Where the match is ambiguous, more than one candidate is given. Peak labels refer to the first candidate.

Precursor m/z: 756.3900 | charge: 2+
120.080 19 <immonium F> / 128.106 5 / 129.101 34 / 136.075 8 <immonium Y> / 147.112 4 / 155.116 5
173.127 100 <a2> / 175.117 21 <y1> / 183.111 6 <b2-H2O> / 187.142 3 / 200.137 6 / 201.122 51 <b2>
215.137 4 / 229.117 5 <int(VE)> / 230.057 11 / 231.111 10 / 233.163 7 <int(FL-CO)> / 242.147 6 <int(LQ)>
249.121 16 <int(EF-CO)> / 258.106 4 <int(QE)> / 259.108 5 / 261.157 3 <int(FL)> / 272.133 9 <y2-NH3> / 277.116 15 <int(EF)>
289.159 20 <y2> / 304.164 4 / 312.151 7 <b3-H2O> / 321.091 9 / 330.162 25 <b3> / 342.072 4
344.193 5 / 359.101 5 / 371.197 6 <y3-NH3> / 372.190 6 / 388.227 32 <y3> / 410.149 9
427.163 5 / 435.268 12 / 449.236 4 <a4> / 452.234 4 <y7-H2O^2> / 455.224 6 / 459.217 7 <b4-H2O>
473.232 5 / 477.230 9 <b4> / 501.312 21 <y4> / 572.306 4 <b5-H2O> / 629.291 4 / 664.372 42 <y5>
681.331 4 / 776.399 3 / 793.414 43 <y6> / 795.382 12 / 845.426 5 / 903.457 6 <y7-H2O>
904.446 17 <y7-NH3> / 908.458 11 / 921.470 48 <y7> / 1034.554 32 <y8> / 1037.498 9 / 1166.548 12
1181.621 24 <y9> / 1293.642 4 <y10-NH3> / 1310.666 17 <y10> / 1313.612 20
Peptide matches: {"TVEFLQEYIVNR isolated at M+1": "90%"}
Molecular formula: C69H107N17O21
Bond coverage: 10 of 11
From protein: A-kinase anchor protein 8 (AKAP8, O43823)
Protein's organism: Homo sapiens
Measured neutral mass: 1510.765 Da (M+1 peak)
Stretches of unproven order: T1-V2

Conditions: Sampled organism(s): Homo sapiens. The peptides come from proteins digested with trypsin. Method used for fragmentation: HCD.